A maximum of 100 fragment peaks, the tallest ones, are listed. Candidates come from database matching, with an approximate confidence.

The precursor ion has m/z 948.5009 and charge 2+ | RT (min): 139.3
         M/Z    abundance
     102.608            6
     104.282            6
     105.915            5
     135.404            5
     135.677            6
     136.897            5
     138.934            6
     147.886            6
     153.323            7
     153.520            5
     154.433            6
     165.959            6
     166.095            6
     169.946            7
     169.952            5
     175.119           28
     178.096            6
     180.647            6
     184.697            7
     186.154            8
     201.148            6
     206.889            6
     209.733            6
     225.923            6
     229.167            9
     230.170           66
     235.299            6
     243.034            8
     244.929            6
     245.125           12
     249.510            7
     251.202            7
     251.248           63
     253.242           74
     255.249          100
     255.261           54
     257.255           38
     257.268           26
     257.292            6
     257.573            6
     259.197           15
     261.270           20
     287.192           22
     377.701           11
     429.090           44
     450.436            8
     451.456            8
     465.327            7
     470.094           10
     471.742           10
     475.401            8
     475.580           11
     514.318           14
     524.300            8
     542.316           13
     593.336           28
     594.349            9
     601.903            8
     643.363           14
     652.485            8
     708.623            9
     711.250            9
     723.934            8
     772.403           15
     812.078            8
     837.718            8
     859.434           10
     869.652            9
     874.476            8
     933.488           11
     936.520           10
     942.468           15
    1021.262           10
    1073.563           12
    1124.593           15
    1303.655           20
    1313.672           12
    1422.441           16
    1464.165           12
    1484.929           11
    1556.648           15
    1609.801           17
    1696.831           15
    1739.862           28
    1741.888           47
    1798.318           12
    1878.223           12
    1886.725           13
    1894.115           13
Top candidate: (tmt)-GPGTTESTLTEIFASR 0.99
Modifications: a TMT 6/10/11-plex tag on the N-terminus; Chemical formula: C79[13C]4H135N20[15N]O29; Error: +1.8 ppm; Bond coverage: 9 of 15; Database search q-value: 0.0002; Protein: Annexin (A0A3Q2CUX3); Location: 122-137; Species: Cyprinodon variegatus; Neutral mass: 1894.987 Da
Assignments: y(1)+ at 175.119 | intact tag at 230.170 | y(2)-NH3+ at 245.125 | a(1)+ at 259.197 | b(1)+ at 287.192 | a(4)+ at 514.318 | b(4)-H2O+ at 524.300 | b(4)+ at 542.316 | y(5)+ at 593.336 | b(5)+ at 643.363 | b(6)+ at 772.403 | b(7)+ at 859.434 | y(8)+ at 936.520 | b(8)-H2O+ at 942.468 | b(9)+ at 1073.563 | y(10)+ at 1124.593 | b(11)+ at 1303.655 | y(15)+ at 1609.801

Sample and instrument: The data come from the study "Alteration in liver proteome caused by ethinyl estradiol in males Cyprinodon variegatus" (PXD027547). Sample origin: Cyprinodon variegatus. Sample conditions: run type: fraction series; material: liver; sex: male; TMT mix: 5 ethinyl estradiol 100 ng/L pools and 5 solvent control (DMSO) pools; time: 7 days exposure. Digestion of the proteins employed trypsin. Run on LTQ Orbitrap Elite.